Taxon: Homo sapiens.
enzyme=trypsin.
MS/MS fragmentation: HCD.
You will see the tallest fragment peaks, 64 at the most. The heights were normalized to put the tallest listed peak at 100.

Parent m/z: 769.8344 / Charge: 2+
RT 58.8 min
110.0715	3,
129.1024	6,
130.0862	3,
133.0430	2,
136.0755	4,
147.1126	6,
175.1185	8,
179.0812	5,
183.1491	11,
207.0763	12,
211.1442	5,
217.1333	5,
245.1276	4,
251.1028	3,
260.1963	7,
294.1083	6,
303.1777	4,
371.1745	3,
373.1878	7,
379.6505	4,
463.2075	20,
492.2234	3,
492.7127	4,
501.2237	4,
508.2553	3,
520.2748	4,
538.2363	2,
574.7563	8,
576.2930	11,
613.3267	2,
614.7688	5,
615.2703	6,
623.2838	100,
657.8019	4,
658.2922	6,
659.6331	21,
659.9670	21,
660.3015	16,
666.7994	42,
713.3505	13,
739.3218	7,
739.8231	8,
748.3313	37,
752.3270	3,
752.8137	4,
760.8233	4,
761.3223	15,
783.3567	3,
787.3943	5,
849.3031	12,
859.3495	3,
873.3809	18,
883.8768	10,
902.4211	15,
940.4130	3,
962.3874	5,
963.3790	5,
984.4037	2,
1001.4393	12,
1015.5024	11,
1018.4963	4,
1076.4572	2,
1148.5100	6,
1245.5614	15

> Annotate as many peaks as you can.
imm. H at 110.07 | imm. C(cam) at 133.04 | imm. Y at 136.08 | y1 at 175.12 | a1 at 179.08 | b1 at 207.08 | int. PF-28 at 217.13 | int. PF at 245.13 | b2 at 294.11 | y2 at 303.18 | int. PFQ at 373.19 | y3 at 463.21 | y7-17^2 at 492.71 | y7^2 at 501.22 | y8^2 at 574.76 | y4 at 576.29 | y9-17^2 at 614.77 | y9-17^2 iso1 at 615.27 | y9^2 at 623.28 | y10-17^2 at 658.29 | y10^2 at 666.80 | y5 at 713.35 | precursor-18^2 at 760.82 | precursor-17^2 at 761.32 | int. PFQC(+57.02)HI at 783.36 | y6 at 873.38 | b7 at 963.38 | y7-17 at 984.40 | y7 at 1001.44 | b8 at 1076.46 | y8 at 1148.51 | y9 at 1245.56

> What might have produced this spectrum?
  (+43.01)-YSPFQC(+57.02)HIC(+57.02)QR | 0.99